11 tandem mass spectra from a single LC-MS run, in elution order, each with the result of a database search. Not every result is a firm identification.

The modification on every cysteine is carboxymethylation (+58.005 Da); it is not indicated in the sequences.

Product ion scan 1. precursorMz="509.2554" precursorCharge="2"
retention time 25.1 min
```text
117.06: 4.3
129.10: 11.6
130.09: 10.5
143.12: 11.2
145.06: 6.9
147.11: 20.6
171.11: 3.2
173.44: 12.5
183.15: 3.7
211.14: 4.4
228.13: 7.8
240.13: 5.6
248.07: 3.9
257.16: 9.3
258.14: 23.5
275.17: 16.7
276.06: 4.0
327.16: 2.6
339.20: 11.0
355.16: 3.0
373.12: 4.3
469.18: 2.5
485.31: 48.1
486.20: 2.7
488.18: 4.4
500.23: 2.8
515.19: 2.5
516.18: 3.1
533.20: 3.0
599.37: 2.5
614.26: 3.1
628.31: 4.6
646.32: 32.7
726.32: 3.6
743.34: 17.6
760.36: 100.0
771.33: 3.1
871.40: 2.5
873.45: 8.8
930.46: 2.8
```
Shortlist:
1. SGINCPIQK: 99%
Assignments: a2 = 117.06; y1-H2O = 129.10; y1-NH3 = 130.09; internal GI-CO = 143.12; b2 = 145.06; y1 = 147.11; internal GI = 171.11; internal PI-CO = 183.15; internal PI = 211.14; internal IN = 228.13; b3-H2O = 240.13; internal NC-CO = 248.07; y2-H2O = 257.16; b3 = 258.14; y2 = 275.17; internal NC = 276.06; internal PIQ = 339.20; b4-NH3 = 355.16; internal NCP = 373.12; y4 = 485.31; internal INCP = 486.20; b5-H2O = 515.19; b5-NH3 = 516.18; b5 = 533.20; y5 = 646.32; b7-NH3 = 726.32; b7 = 743.34; y6 = 760.36; b8 = 871.40; y7 = 873.45; y8 = 930.46

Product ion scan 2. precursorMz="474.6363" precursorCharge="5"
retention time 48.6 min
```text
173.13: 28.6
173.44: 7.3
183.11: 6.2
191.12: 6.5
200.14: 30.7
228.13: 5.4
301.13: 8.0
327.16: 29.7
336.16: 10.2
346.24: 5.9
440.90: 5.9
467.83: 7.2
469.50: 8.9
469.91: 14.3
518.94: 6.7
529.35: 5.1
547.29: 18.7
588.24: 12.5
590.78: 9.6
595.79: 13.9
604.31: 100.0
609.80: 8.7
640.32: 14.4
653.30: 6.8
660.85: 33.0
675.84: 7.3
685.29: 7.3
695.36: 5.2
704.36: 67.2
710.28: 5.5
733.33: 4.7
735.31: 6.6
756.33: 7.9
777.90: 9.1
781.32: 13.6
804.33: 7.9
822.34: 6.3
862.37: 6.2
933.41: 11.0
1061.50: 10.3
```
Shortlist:
1. NLYHSEAFSINFRDAEEAKK: 90%
Assignments: a2 = 200.14; b2 = 228.13; internal YH = 301.13; y3 = 346.24; y11+++ = 440.90; y12+++ = 469.91; y13+++ = 518.94; y9++ = 547.29; y10-NH3++ = 595.79; y10++ = 604.31; y11++ = 660.85; y12-H2O++ = 695.36; y12++ = 704.36; y13++ = 777.90

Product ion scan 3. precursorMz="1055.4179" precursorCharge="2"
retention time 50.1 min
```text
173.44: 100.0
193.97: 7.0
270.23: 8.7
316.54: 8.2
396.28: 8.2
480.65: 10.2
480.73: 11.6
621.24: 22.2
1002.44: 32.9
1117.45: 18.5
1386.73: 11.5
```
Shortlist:
1. LCQCSDNIDPNAVGNCNR: 60%
2. other: 40%
Assignments: y5 = 621.24; y9 = 1002.44; y10 = 1117.45

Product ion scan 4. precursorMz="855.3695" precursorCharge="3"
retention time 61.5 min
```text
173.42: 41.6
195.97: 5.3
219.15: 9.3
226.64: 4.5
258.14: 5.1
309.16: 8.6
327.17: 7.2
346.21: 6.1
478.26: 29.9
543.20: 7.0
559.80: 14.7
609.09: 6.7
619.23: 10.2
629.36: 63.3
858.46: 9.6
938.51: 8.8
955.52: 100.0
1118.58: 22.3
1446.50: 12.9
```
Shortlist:
1. VFCNM(+15.99)ETGETCVYPTQPSVAQK: 60%
2. other: 40%
Assignments: a2 = 219.15; y2-NH3 = 258.14; internal PTQ-H2O = 309.16; internal PTQ = 327.17; y3 = 346.21; y9++ = 478.26; y10++ = 559.80; y6 = 629.36; y8 = 858.46; y9 = 955.52; y10 = 1118.58; b12 = 1446.50

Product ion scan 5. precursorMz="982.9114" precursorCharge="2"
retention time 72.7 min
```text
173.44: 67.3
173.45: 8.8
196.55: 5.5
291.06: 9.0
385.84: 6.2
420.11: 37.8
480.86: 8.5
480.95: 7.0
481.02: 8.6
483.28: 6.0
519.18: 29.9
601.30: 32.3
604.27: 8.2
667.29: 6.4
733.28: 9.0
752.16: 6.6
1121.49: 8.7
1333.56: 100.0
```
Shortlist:
1. CEEVIPDEEFDPQNSR: 90%
Assignments: b2 = 291.06; b3 = 420.11; b4 = 519.18; y5 = 601.30; y11++ = 667.29; y9 = 1121.49; y11 = 1333.56

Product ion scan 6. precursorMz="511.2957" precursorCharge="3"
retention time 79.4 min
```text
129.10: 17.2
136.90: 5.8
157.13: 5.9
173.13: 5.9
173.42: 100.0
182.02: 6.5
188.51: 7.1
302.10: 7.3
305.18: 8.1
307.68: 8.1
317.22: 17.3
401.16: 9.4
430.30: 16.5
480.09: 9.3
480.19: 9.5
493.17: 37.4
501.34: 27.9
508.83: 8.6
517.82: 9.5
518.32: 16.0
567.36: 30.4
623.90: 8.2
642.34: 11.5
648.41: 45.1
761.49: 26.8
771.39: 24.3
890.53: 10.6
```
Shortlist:
1. LKDEGVELFAIGIK: 90%
Assignments: y1-H2O = 129.10; internal DEG = 302.10; y3 = 317.22; internal DEGV = 401.16; y4 = 430.30; y5 = 501.34; b6 = 642.34; y6 = 648.41; y7 = 761.49; b7 = 771.39; y8 = 890.53

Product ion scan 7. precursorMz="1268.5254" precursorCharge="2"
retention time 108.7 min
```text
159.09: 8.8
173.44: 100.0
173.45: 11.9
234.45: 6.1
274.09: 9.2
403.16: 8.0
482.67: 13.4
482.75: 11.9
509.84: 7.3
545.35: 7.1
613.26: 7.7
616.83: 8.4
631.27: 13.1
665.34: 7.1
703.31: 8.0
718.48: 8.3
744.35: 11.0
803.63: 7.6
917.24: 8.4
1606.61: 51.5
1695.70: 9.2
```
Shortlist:
1. DTWVELWPEAEECQDEENQK: 60%
2. other: 40%
Assignments: imm(W) = 159.09; b3 = 403.16; b5-H2O = 613.26; b5 = 631.27; b6 = 744.35; y13 = 1606.61

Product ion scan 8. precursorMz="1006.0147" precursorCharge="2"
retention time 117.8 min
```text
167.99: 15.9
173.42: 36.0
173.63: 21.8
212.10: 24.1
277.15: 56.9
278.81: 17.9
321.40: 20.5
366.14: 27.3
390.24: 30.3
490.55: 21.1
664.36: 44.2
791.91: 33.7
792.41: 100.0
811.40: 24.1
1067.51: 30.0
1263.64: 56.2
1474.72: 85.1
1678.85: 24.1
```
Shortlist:
1. YLIFPNPVCLEPGISYK: 90%
Assignments: internal PN = 212.10; b2 = 277.15; b3 = 390.24; y6 = 664.36; y14++ = 811.40; y9 = 1067.51; y13 = 1474.72

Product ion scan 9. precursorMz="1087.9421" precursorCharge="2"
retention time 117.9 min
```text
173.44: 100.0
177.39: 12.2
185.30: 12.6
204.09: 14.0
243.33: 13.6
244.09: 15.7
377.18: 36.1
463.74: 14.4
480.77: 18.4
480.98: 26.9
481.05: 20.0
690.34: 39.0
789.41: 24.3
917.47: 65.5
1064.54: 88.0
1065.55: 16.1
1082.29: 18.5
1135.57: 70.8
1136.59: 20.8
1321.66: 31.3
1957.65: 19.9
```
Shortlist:
1. DQGSCGSCWAFGAVEAISDR: 90%
Assignments: b2 = 244.09; y3 = 377.18; y6 = 690.34; y7 = 789.41; y9 = 917.47; y10 = 1064.54; y11 = 1135.57; y12 = 1321.66

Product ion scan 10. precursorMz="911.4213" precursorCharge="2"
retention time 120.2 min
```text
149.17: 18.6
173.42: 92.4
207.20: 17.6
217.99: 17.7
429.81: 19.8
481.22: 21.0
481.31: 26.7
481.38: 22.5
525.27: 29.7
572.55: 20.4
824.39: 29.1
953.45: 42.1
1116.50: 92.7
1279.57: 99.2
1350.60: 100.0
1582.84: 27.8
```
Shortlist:
1. EAGTLAYYEICDFLR: 90%
Assignments: b6-H2O = 525.27; y6 = 824.39; y7 = 953.45; y8 = 1116.50; y9 = 1279.57; y10 = 1350.60

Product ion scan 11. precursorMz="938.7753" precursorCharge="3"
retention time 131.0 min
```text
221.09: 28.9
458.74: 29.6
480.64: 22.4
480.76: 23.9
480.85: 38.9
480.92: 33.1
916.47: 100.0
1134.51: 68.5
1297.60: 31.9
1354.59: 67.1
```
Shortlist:
1. DFNLLEQTETLGVGYGCPEDSLISR: 60%
2. other: 40%
Assignments: internal GY = 221.09; y8++ = 458.74; y8 = 916.47; y10 = 1134.51; y12 = 1354.59

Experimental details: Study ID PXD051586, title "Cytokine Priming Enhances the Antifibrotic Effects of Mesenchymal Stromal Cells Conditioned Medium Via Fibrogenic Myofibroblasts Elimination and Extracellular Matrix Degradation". Organism of origin: Homo sapiens. The study tests whether conditioned medium from human adipose-derived mesenchymal stromal cells promotes fibrosis resolution in vitro, and whether cytokine priming of the cells enhances this effect. The secreted proteome of resting and cytokine-primed stromal cell conditioned medium from four donors was profiled by label-free LC-MS/MS. Conditioned medium concentrated on 3 kDa filters, protein quantified by Bradford, trypsin digestion; label-free LC-MS/MS on Ultimate 3000 HPLC with Orbitrap Fusion; Mascot search against human SwissProt. Sample conditions: strain: adipose-derived mesenchymal stromal cells; material: conditioned medium; treatment: none (resting); extract: proteins retained on 3 kDa filter. Enzyme: trypsin. Measured on Orbitrap Fusion.